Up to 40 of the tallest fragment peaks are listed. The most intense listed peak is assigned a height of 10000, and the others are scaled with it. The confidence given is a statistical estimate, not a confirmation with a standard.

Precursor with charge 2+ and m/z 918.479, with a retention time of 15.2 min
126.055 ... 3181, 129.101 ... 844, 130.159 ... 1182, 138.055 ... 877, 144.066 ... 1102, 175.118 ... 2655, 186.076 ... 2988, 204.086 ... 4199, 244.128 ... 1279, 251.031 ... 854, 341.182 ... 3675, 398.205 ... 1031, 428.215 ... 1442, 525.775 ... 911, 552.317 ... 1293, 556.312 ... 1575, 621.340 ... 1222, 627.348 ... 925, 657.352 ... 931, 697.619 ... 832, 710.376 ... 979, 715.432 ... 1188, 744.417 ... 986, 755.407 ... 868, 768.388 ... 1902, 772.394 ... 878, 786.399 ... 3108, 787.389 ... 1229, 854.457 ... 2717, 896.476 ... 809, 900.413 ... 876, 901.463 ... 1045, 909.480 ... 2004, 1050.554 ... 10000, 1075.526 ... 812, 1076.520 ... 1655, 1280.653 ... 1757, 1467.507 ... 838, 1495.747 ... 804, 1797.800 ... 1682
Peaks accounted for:
244.128 y2
341.182 y3
398.205 y4
627.348 y6
1050.554 y10
525.775 y10++
1280.653 y12
755.407 y14++
428.215 b4
556.312 b5
657.352 b6
786.399 b7
1495.747 b14
710.376 y7-H2O
768.388 b7-H2O
909.480 p-H2O++
552.317 internal PPQTK
Interpretation: TPQTKTEPPQTKTGPPQ
Posterior probability: 99%
Theoretical neutral mass: 1834.9425 Da
Share of listed intensity explained: 50%
Backbone bonds with an ion: 9 of 16
Organism: Diaphorina citri
Residues whose order the peaks leave open: T1-Q3, P8-T11, K12-T13, P16-Q17

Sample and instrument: The sample was taken from Diaphorina citri. The peptides under study were measured in the absence of a protease digestion step. Spectrometer: Orbitrap Fusion Lumos.